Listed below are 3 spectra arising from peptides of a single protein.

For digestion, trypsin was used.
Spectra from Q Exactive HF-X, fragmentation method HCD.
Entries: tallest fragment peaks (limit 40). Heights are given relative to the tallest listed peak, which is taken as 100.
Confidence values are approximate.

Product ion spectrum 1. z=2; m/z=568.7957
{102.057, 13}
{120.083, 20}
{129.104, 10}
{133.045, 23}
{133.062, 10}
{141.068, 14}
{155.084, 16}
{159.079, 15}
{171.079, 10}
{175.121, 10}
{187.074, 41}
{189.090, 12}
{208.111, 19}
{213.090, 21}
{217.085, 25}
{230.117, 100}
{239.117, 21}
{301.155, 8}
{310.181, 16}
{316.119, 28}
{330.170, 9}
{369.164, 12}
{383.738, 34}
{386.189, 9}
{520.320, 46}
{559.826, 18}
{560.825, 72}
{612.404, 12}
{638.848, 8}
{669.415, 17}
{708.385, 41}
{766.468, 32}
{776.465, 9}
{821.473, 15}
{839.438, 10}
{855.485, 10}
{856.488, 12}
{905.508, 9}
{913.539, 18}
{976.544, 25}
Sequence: ADELGMPLYK - confident, 99%
Peak assignments:
| m/z | ion |
|---|---|
| 102.057 | Imm-E |
| 129.104 | y1-H2O |
| 159.079 | a2 |
| 187.074 | b2 |
| 310.181 | y2 |
| 316.119 | b3 |
| 520.320 | y4 |
| 708.385 | y6 |
| 821.473 | y7 |

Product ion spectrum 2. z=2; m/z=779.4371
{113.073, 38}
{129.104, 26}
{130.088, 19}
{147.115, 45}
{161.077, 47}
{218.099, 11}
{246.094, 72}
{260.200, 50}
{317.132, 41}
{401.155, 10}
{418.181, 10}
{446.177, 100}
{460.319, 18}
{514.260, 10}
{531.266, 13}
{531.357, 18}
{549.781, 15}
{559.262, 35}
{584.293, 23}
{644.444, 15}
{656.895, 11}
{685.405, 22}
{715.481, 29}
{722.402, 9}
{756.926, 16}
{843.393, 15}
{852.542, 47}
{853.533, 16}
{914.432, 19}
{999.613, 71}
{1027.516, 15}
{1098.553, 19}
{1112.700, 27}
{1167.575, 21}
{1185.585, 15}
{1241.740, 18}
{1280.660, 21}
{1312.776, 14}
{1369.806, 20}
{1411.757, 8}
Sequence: (cam)-MGAEIFHALASILK - fairly confident, 85%
Peak assignments:
| m/z | ion |
|---|---|
| 129.104 | y1-H2O |
| 130.088 | y1-NH3 |
| 147.115 | y1 |
| 161.077 | a1 |
| 218.099 | a2 |
| 246.094 | b2 |
| 260.200 | y2 |
| 317.132 | b3 |
| 418.181 | a4 |
| 446.177 | b4 |
| 460.319 | y4 |
| 514.260 | b9^2 |
| 531.266 | a5 |
| 531.357 | y5 |
| 549.781 | b10^2 |
| 559.262 | b5 |
| 584.293 | b11-H2O^2 |
| 644.444 | y6 |
| 656.895 | y12^2 |
| 685.405 | y13^2 |
| 715.481 | y7 |
| 843.393 | b7 |
| 852.542 | y8 |
| 914.432 | b8 |
| 999.613 | y9 |
| 1027.516 | b9 |
| 1098.553 | b10 |
| 1112.700 | y10 |
| 1167.575 | b11-H2O |
| 1185.585 | b11 |
| 1241.740 | y11 |
| 1280.660 | b12-H2O |
| 1312.776 | y12 |
| 1369.806 | y13 |
| 1411.757 | b13 |

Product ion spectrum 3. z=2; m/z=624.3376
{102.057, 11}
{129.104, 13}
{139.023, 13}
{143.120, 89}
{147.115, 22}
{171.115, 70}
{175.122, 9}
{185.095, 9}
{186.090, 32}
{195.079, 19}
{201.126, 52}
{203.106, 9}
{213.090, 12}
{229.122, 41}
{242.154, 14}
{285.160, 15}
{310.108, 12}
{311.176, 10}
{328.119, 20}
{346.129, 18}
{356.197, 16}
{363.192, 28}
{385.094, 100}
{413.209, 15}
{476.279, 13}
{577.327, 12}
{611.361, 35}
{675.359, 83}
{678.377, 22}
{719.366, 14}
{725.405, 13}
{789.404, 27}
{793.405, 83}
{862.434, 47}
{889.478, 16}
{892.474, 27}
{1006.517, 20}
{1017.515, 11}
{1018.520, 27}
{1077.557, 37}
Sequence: AVANVN(deam)TTISEK - confident, 99%
Peak assignments:
| m/z | ion |
|---|---|
| 102.057 | Imm-E |
| 129.104 | y1-H2O |
| 143.120 | a2 |
| 147.115 | y1 |
| 171.115 | b2 |
| 242.154 | b3 |
| 285.160 | internal-VAN |
| 356.197 | b4 |
| 363.192 | y3 |
| 476.279 | y4 |
| 577.327 | y5 |
| 678.377 | y6 |
| 793.405 | y7 |
| 892.474 | y8 |
| 1006.517 | y9 |
| 1077.557 | y10 |

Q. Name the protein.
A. Enolase (eno, A0A1D2K5L8, Brochothrix thermosphacta).

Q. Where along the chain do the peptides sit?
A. AVANVNTTISEK (67-78), ADELGMPLYK (123-132), MGAEIFHALASILK (181-194).

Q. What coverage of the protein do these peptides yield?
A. Of 431 residues, they cover 36 (8%).